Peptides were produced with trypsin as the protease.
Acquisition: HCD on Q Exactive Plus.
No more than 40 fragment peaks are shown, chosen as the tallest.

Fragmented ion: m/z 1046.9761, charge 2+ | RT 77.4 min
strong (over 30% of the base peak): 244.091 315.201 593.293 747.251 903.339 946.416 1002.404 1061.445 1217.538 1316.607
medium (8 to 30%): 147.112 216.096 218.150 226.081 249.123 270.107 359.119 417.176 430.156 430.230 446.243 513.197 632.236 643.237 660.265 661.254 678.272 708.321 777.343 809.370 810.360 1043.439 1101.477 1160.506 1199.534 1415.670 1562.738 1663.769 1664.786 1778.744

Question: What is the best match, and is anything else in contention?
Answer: NEDATFVVGVN(+0.98)HTDYDPAK (confidence 0.99)

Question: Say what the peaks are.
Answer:
y1+	147.11
y2+	218.15
y3+	315.20
y4+	430.23
y5+	593.29
y6+	708.32
y7+	809.37
y8+	946.42
y9+	1061.45
y10+	1160.51
y11+	1217.54
y12+	1316.61
y13+	1415.67
y14+	1562.74
y15+	1663.77
b2+	244.09
b3+	359.12
b4+	430.16
b6+	678.27
b7+	777.34
b16+	1778.74
y9-H2O+	1043.44
y11-H2O+	1199.53
b2-H2O+	226.08
b5-H2O+	513.20
b6-H2O+	660.27
b6-NH3+	661.25
a2+	216.10
int TF	249.12
y15+ iso1	1664.79

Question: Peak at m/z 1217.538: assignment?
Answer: m/z: 1217.538 | Ion: y11+ | Description: the last 11 residues (GVNHTDYDPAK), charge 1+